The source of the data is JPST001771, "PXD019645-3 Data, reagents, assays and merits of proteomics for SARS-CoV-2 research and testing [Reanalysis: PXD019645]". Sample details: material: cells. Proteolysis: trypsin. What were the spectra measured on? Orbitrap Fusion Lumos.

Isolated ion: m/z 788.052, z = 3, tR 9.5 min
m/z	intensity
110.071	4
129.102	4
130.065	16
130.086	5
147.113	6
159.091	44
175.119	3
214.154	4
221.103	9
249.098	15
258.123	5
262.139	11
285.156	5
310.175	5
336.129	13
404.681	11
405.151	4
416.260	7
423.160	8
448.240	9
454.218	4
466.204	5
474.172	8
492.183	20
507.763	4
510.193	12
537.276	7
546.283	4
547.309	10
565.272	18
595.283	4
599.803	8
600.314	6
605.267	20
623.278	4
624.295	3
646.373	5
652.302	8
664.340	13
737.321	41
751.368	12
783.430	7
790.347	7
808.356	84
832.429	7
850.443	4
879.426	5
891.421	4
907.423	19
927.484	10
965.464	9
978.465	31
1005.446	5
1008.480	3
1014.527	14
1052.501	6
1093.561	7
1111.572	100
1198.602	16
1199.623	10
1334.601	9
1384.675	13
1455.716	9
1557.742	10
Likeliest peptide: (pyro)-QHSSSINAVAWSPSGSHVVSVDK 0.99
Monoisotopic mass: 2361.1349 Da
Explained intensity: 79%
Bonds covered: 19 of 22
Precursor neutral mass: 2361.134 Da
Order not fixed by the main ion series: Q1-H2, G15-S16, S20-V21
Fragment annotation: y(1) (147.113), y(2) (262.139), y(4) (448.240), y(5) (547.309), y(6) (646.373), y(7) (783.430), y(9) (927.484), y(10) (1014.527), y(10)(2+) (507.763), y(11) (1111.572), y(12) (1198.602), y(12)(2+) (599.803), y(13) (1384.675), y(14) (1455.716), b(2) (249.098), b(3) (336.129), b(4) (423.160), b(5) (510.193), b(6) (623.278), b(7) (737.321), b(8) (808.356), b(8)(2+) (404.681), b(9) (907.423), b(9)(2+) (454.218), b(10) (978.465), b(16)(2+) (790.347), y(1)-H2O (129.102), y(1)-NH3 (130.086), y(11)-H2O (1093.561), b(4)-H2O (405.151), b(5)-H2O (492.183), b(6)-H2O (605.267), a(2) (221.103), a(6) (595.283), a(9) (879.426), internal AW (258.123), internal NAV (285.156), internal PSGSH (466.204), internal PSGSHV (565.272), Imm-H (110.071), Imm-W (159.091)